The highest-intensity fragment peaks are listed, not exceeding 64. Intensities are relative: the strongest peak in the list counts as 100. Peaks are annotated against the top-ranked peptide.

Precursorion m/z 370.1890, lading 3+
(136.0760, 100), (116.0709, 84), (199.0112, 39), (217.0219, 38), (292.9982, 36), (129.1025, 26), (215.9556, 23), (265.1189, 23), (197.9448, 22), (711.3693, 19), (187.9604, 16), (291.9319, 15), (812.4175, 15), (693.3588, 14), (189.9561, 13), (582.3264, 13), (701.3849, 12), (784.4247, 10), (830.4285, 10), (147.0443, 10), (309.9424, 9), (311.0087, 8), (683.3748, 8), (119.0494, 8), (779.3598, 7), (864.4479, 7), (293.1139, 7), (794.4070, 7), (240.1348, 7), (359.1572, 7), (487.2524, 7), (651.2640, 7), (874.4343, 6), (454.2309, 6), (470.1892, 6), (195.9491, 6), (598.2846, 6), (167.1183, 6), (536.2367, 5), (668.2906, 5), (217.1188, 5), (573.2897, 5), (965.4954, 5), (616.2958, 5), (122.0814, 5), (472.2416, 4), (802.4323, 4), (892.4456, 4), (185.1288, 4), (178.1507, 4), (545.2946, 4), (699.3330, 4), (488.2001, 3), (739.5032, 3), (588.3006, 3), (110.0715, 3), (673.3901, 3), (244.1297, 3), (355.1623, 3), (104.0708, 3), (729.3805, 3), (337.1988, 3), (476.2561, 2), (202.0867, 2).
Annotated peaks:
116.0709	y1
217.1188	y2
293.1139	b2
536.2367	b4
651.2640	b5
779.3598	b6
892.4456	b7
874.4343	b7-H2O
265.1189	a2
864.4479	a7
359.1572	KDD internal
472.2416	DDKL internal
487.2524	KDDK internal
488.2001	EKDD internal
136.0760	imm. Y
First choice: YEKDDKLTP (secure, 99%)
Modifications: none
Theoretical neutral mass: 1107.5448 Da
Matched intensity: 37%
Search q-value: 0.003
Protein: Ezrin (EZR, P15311)
Location: 228-236
Protein's organism: Homo sapiens

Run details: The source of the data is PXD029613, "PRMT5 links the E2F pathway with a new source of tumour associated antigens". The sample comes from Homo sapiens. The sample: strain: HCT116; material: colon cancer cells. Prep note: protease digestion skipped. Source instrument: Orbitrap Fusion Lumos.